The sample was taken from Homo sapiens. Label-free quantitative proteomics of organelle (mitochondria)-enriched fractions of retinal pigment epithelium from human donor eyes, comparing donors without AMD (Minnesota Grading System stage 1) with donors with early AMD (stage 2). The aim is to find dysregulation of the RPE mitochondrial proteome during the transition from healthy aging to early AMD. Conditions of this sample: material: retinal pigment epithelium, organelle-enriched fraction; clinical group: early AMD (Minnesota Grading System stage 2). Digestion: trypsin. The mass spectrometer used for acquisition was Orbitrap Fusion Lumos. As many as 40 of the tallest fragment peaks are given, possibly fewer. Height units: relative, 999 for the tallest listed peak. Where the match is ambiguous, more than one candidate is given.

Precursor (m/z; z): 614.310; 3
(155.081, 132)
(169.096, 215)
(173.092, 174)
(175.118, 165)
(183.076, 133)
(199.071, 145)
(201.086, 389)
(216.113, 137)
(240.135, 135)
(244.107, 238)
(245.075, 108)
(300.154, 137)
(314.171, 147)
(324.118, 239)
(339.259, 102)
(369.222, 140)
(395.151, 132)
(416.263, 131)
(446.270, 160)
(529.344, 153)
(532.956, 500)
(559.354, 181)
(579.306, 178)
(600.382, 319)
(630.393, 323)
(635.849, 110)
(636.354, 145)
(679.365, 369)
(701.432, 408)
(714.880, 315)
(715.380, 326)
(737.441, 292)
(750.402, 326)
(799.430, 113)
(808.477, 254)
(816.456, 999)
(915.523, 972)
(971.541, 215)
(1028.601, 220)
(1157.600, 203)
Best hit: EDPAASLDAYAHALLAGR
Confidence: confident
Alternative assignments: none found
Modifications: none | Monoisotopic mass: 1839.9115 Da | Bonds covered: 13 of 17 | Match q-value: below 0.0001 | Organism: Homo sapiens | Precursor neutral mass: 1839.908 Da
Peak annotations:
175.118 y1
240.135 int. PAA
245.075 b2
300.154 int. LDA
324.118 b3-H2O
369.222 y7²⁺
395.151 b4-H2O
416.263 y4
529.344 y5
532.956 y16³⁺
579.306 y11²⁺
600.382 y6
635.849 y12²⁺
636.354 y12²⁺ 13C
679.365 y13²⁺
714.880 y14²⁺
715.380 y14²⁺ 13C
737.441 y7
750.402 y15²⁺
808.477 y8
971.541 y9
1157.600 y11